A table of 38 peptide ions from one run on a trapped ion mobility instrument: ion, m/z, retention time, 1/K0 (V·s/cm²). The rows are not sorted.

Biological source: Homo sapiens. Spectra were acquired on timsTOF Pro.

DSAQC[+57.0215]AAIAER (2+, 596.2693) RT 25.9 min; 1/K0 = 0.887
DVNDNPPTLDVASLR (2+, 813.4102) RT 64.1 min; 1/K0 = 1.040
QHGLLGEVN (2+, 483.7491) RT 36.5 min; 1/K0 = 0.826
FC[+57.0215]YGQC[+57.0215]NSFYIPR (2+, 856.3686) RT 61.4 min; 1/K0 = 1.069
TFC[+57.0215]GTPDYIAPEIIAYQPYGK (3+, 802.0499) RT 83.5 min; 1/K0 = 1.055
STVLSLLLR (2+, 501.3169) RT 81.3 min; 1/K0 = 0.852
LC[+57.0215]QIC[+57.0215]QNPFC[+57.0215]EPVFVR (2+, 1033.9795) RT 74.8 min; 1/K0 = 1.172
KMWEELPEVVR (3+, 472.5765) RT 57.6 min; 1/K0 = 0.756
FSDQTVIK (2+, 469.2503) RT 32.3 min; 1/K0 = 0.815
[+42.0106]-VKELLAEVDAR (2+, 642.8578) RT 89.9 min; 1/K0 = 0.937
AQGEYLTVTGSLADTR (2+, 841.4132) RT 56.3 min; 1/K0 = 1.079
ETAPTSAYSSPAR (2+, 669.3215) RT 27.2 min; 1/K0 = 0.965
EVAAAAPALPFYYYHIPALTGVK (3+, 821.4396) RT 91.9 min; 1/K0 = 1.047
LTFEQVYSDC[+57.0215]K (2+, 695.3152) RT 52.2 min; 1/K0 = 0.982
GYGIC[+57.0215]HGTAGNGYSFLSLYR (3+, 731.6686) RT 72.8 min; 1/K0 = 0.900
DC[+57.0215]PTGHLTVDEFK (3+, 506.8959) RT 46.2 min; 1/K0 = 0.802
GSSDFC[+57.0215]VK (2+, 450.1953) RT 23.5 min; 1/K0 = 0.783
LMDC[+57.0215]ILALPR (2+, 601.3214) RT 73.4 min; 1/K0 = 0.915
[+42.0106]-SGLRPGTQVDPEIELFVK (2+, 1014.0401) RT 82.9 min; 1/K0 = 1.198
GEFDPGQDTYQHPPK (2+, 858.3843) RT 34.3 min; 1/K0 = 1.055
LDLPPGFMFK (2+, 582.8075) RT 80.4 min; 1/K0 = 0.902
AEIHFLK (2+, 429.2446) RT 34.2 min; 1/K0 = 0.800
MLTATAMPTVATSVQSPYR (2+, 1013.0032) RT 66.1 min; 1/K0 = 1.197
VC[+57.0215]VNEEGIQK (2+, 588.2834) RT 30.3 min; 1/K0 = 0.894
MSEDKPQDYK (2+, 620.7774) RT 17.0 min; 1/K0 = 0.945
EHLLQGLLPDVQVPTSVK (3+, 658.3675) RT 80.4 min; 1/K0 = 0.925
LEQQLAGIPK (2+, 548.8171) RT 41.9 min; 1/K0 = 0.892
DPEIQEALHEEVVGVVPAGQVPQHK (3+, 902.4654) RT 66.8 min; 1/K0 = 1.125
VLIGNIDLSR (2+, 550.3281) RT 61.1 min; 1/K0 = 0.895
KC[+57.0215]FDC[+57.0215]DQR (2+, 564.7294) RT 4.7 min; 1/K0 = 0.862
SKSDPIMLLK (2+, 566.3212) RT 44.6 min; 1/K0 = 0.895
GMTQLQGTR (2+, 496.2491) RT 22.9 min; 1/K0 = 0.832
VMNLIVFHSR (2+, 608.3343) RT 54.5 min; 1/K0 = 0.960
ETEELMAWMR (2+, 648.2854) RT 69.4 min; 1/K0 = 0.934
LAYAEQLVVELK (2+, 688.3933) RT 72.9 min; 1/K0 = 1.002
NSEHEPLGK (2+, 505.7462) RT 2.1 min; 1/K0 = 0.834
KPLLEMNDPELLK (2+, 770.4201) RT 59.9 min; 1/K0 = 1.074
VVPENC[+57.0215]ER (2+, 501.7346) RT 15.1 min; 1/K0 = 0.835